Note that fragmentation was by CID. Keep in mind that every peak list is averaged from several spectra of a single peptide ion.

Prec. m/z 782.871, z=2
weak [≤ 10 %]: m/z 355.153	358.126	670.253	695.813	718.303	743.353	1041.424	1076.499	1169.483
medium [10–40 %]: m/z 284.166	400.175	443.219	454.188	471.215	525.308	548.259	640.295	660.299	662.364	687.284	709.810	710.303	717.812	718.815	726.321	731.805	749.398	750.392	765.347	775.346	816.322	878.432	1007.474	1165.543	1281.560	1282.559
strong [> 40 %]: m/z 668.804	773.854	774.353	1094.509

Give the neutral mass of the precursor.
1563.727 Da, found by subtracting 1.00728 from the m/z and multiplying the difference by 2.

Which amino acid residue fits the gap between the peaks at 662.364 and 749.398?
The distance between the peaks is 87.034, which fits the residue mass of serine (S), 87.032.

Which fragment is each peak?
284.166  y2
525.308  y4
662.364  y5
749.398  y6
878.432  y7
1007.474  y8
1094.509  y9
1165.543  y10
640.295  y11++
668.804  y12++
726.321  y13++
400.175  b4
471.215  b5
687.284  b7
816.322  b8
1281.560  b12
709.810  b13++
1076.499  y9-H2O
660.299  y12-NH3++
717.812  y13-NH3++
454.188  b5-NH3
670.253  b7-NH3
443.219  a5
773.854  prec-H2O++
774.353  prec-NH3++
358.126  internal-DGNA
710.303  b13++ 13C
718.303  y13-NH3++ 13C
718.815  y13-NH3++ 13C2
750.392  y6 13C

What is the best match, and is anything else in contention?
1) LDGNASEESHQIHK - secure

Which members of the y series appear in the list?
y2, y4, y5, y6, y7, y8, y9, y10, y11, y12 and y13.